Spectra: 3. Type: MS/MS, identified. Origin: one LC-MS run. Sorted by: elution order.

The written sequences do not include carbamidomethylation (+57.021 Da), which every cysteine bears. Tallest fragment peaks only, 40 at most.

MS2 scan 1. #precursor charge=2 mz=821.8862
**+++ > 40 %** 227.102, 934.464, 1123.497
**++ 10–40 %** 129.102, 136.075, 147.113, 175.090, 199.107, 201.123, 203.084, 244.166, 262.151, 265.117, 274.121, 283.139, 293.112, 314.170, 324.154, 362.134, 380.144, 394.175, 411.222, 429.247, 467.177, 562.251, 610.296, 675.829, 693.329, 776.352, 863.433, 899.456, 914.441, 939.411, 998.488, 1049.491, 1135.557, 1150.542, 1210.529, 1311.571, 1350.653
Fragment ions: y1 +K (147.11), y3 +SC (394.18), y8 (934.46), y9 +D (1049.49), y10 +T (1150.54), y12 +SL (1350.65), y12^2 (675.83), b2 +YE (293.11), b3 +S (380.14), y1-H2O (129.10), b3-H2O (362.13), a2 (265.12), imm Y (136.08)
Assignment: YESLTDPSKLDSCK (99%)
Share of listed intensity explained: 39%

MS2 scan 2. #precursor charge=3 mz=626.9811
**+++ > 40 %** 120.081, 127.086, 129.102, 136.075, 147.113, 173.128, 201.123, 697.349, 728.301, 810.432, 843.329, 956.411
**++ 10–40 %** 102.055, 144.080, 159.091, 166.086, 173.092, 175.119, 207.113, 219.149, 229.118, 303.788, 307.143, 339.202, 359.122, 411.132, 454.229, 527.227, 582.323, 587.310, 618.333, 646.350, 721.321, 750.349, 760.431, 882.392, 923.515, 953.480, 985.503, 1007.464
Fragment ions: y1 +K (147.11), y2 +C (307.14), y4 +GY (527.23), y6 +SN (728.30), y7 +D (843.33), y8 +L (956.41), b2 +DL (229.12), b6 (697.35), b7 +L (810.43), b8 +L (923.52), y1-H2O (129.10), b3-H2O (339.20), a2 (201.12), internal PENL (454.23), imm E (102.06), imm Y (136.08)
Assignment: DLKPENLLLDSNGYCK (99%)
Share of listed intensity explained: 55%

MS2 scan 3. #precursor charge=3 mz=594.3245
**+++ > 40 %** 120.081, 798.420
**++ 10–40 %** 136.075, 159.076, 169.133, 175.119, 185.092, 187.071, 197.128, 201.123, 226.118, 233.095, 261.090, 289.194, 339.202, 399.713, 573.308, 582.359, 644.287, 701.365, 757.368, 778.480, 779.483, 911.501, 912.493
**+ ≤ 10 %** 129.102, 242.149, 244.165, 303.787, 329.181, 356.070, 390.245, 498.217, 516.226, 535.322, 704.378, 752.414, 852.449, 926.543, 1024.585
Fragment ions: y1 +R (175.12), y5 (573.31), y6 +Q (701.37), y7 +P (798.42), y7^2 (399.71), y8 +I (911.50), y9 +I (1024.59), b2 +DA (187.07), b5 +ESL (516.23), b6 +Q (644.29), b7 +I (757.37), b5-H2O (498.22), b8-H2O (852.45), a2 (159.08), internal SL (201.12), internal PQ (226.12), internal LQ (242.15), internal SLQ (329.18), internal IPQ (339.20)
Assignment: DAESLQIIIPQNQVGR (99%)
Share of listed intensity explained: 51%

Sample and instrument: Sample origin: Actinia fragacea. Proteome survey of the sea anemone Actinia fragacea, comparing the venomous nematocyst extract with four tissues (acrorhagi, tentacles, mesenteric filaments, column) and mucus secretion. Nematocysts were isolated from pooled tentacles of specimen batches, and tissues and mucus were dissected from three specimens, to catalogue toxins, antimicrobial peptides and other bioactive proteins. Experimental condition: material: nematocysts; extract: SDT buffer protein extract, trypsin digest. Enzyme: trypsin. The experiment used Q Exactive HF as its mass spectrometer.